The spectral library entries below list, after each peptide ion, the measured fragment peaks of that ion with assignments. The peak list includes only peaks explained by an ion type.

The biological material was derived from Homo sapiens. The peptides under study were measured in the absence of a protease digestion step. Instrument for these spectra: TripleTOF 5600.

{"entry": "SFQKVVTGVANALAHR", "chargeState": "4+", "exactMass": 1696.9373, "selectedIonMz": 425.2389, "peak_mz": [207.112, 383.218, 496.279, 496.299, 505.288, 567.349, 572.316, 590.324, 681.383, 752.421, 851.491, 908.505, 1445.810, 1463.830], "relInt": [78, 26, 27, 48, 34, 39, 28, 50, 52, 100, 32, 64, 42, 29], "ion": ["a2", "y3", "y10-H2O^2", "y4", "y10^2", "y5", "b5-H2O", "b5", "y6", "y7", "y8", "y9", "y14-H2O", "y14"]}
Confidence: 90%